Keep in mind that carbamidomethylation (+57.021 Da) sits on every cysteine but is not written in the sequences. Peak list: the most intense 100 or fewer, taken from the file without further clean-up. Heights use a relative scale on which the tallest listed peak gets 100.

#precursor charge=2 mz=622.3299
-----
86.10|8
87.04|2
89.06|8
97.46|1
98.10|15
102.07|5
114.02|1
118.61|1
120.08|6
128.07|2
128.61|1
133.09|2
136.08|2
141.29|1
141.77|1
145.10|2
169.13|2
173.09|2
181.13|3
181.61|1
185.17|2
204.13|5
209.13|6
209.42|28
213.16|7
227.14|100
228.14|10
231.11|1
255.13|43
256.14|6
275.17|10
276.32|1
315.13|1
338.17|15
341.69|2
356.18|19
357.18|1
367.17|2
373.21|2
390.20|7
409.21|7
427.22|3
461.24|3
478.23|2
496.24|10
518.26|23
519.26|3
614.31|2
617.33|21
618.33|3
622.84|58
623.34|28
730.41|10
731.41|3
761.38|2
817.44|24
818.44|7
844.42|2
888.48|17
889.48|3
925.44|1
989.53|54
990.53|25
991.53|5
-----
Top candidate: (+26.02)-EVTASLVGADAGK
Estimated probability: 85%
Next best: something else [15%]
PTMs: an acetaldehyde adduct on the N-terminus | Precursor error: -0.3 ppm | Bonds covered: 10 of 12 | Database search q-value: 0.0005 | Protein's organism: Synechocystis sp.
Marked peaks: [(86.10, "imm. L/I"), (128.07, "a1"), (145.10, "int TA-CO"), (173.09, "int TA"), (185.17, "int LV-CO"), (204.13, "y2"), (213.16, "int LV"), (227.14, "a2"), (228.14, "a2 isotope"), (255.13, "b2"), (256.14, "b2 isotope"), (275.17, "y3"), (315.13, "int GADA"), (338.17, "b3-H2O"), (356.18, "b3"), (357.18, "b3 isotope"), (373.21, "int TASL"), (390.20, "y4"), (409.21, "b4-H2O"), (427.22, "b4"), (461.24, "y5"), (496.24, "b5-H2O"), (518.26, "y6"), (519.26, "y6 isotope"), (617.33, "y7"), (618.33, "y7 isotope"), (730.41, "y8"), (731.41, "y8 isotope"), (817.44, "y9"), (818.44, "y9 isotope"), (888.48, "y10"), (889.48, "y10 isotope"), (989.53, "y11"), (990.53, "y11 isotope"), (991.53, "y11 2nd isotope")]

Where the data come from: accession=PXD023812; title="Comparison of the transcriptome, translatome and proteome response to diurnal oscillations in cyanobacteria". This sample is of Synechocystis sp. PCC 6803 substr. GT-I origin. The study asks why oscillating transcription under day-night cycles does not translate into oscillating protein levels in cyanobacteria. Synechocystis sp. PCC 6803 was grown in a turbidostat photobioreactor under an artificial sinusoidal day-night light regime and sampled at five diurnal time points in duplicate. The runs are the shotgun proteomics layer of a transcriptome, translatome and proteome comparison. Recorded for this sample: strain: PCC 6803 substrain GT-I; material: cells; medium: BG-11; setting: turbidostat photobioreactor, artificial day-night light regime, 7% CO2. Protein digestion was performed with trypsin. Which instrument and fragmentation? Q Exactive HF and HCD.